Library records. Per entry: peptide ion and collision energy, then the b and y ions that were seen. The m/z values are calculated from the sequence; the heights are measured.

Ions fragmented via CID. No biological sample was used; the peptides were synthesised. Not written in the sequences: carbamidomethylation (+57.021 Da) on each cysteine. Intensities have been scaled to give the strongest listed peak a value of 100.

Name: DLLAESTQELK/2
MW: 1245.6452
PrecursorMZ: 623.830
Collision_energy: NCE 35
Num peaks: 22
229.12 16 b2
260.20 8 y2
342.20 26 b3
353.19 1 y6++
389.24 13 y3
413.24 28 b4
453.23 7 y8++
509.77 36 y9++
517.30 13 y4
542.28 28 b5
566.32 10 y10++
618.35 9 y5
629.31 2 b6
705.38 67 y6
730.36 6 b7
834.42 100 y7
858.42 12 b8
905.46 91 y8
987.46 13 b9
1018.54 31 y9
1100.55 27 b10
1131.63 1 y10

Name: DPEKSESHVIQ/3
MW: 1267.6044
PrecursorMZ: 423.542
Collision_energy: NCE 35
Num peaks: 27
147.08 3 y1
213.09 2 b2
235.62 1 b4++
260.16 1 y2
279.13 1 b5++
292.16 1 y5++
342.13 2 b3
343.65 2 b6++
356.68 1 y6++
359.23 1 y3
387.17 2 b7++
400.20 2 y7++
464.25 1 y8++
470.22 1 b4
496.29 2 y4
505.23 31 b9++
528.77 4 y9++
557.26 1 b5
561.77 100 b10++
577.30 1 y10++
583.32 1 y5
686.30 1 b6
712.36 1 y6
773.33 1 b7
799.39 1 y7
910.39 1 b8
1009.46 1 b9

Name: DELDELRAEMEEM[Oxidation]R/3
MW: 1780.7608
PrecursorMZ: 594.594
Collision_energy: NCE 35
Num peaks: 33
175.12 1 y1
226.10 1 y3++
245.08 18 b2
290.62 1 y4++
322.15 2 y2
356.14 3 y5++
358.16 6 b3
420.66 1 y6++
436.21 4 b7++
451.20 3 y3
456.18 2 y7++
471.73 2 b8++
473.19 3 b4
534.23 11 y8++
536.25 10 b9++
580.24 12 y4
601.77 2 b10++
602.23 2 b5
655.30 12 y10++
711.28 11 y5
712.81 65 y11++
715.31 5 b6
730.81 7 b12++
769.35 100 y12++
804.33 2 b13++
833.87 1 y13++
840.32 1 y6
871.42 1 b7
911.36 3 y7
942.45 1 b8
1067.46 1 y8
1071.50 2 b9
1202.54 1 b10

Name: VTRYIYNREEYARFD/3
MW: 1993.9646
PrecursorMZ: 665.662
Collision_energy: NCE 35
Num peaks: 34
201.12 1 b2
219.11 1 y3++
281.11 7 y2
317.19 1 b5++
336.16 2 y5++
357.22 12 b3
437.21 6 y3
465.20 1 y7++
508.25 18 y4
520.29 14 b4
533.79 36 b8++
543.25 21 y8++
598.31 49 b9++
600.28 30 y9++
633.37 33 b5
662.84 1 b10++
671.31 29 y5
681.81 25 y10++
738.35 28 y11++
744.37 26 b11++
779.89 41 b12++
796.44 16 b6
800.36 27 y6
819.88 100 y12++
857.94 3 b13++
910.48 20 b7
929.40 27 y7
931.47 13 b14++
948.46 1 y14++
1066.58 1 b8
1085.50 1 y8
1199.54 1 y9
1487.73 1 b11
1558.76 1 b12

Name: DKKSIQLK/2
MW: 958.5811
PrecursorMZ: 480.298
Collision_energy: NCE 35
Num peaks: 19
147.11 12 y1
230.13 2 b4++
244.13 17 b2
251.17 1 y4++
260.20 9 y2
286.67 1 b5++
350.70 6 b6++
358.74 8 y6++
372.22 7 b3
388.26 5 y3
407.25 6 b7++
459.26 16 b4
501.34 9 y4
572.34 8 b5
588.37 78 y5
700.40 13 b6
716.47 100 y6
813.48 31 b7
844.56 1 y7

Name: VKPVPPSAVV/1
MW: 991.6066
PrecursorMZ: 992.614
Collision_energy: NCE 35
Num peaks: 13
325.22 1 b3
375.22 1 y4
424.29 3 b4
472.28 2 y5
521.34 1 b5
569.33 100 y6
618.40 1 b6
668.40 1 y7
705.43 3 b7
765.45 23 y8
776.47 6 b8
875.53 14 b9
893.55 4 y9

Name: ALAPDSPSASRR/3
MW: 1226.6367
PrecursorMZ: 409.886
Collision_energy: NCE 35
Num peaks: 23
166.11 1 y2++
175.12 1 y1
185.13 100 b2
209.63 1 y3++
245.15 1 y4++
256.17 64 b3
288.66 1 y5++
331.22 1 y2
337.19 1 y6++
353.22 1 b4
418.25 1 y3
468.25 2 b5
489.29 1 y4
527.27 1 b11++
555.28 1 b6
576.32 1 y5
578.81 5 y11++
652.33 1 b7
673.37 1 y6
739.36 1 b8
760.41 1 y7
810.40 1 b9
897.43 1 b10

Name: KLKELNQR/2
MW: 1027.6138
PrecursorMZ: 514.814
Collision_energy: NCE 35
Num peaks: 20
175.12 44 y1
242.19 26 b2
250.17 5 b4++
303.18 18 y2
306.71 1 b5++
330.18 6 y5++
363.73 2 b6++
370.28 40 b3
394.22 39 y6++
417.22 20 y3
427.76 31 b7++
450.77 44 y7++
499.32 100 b4
530.30 51 y4
612.41 16 b5
659.35 54 y5
726.45 3 b6
787.44 86 y6
854.51 49 b7
900.53 40 y7

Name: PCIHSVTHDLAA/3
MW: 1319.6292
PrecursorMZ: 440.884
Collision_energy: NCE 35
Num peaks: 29
161.09 16 y2
254.62 5 b4++
258.09 2 b2
263.63 1 y5++
274.18 4 y3
298.14 8 b5++
314.16 1 y6++
347.67 2 b6++
363.69 1 y7++
371.17 3 b3
398.19 3 b7++
407.21 4 y8++
466.72 5 b8++
475.74 1 y9++
508.23 9 b4
524.24 54 b9++
526.26 1 y5
532.28 5 y10++
580.78 60 b10++
595.27 3 b5
612.30 4 y11++
616.30 100 b11++
627.31 6 y6
694.33 1 b6
726.38 3 y7
795.38 2 b7
813.41 3 y8
932.44 1 b8
1047.47 1 b9

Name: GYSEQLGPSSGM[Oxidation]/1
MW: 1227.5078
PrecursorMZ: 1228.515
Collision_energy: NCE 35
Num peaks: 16
397.14 1 y4
437.17 1 b4
494.19 56 y5
551.21 100 y6
565.23 1 b5
664.30 45 y7
678.31 7 b6
735.33 6 b7
792.36 15 y8
832.38 2 b8
919.42 13 b9
921.40 5 y9
1006.45 24 b10
1008.43 14 y10
1063.47 16 b11
1171.49 1 y11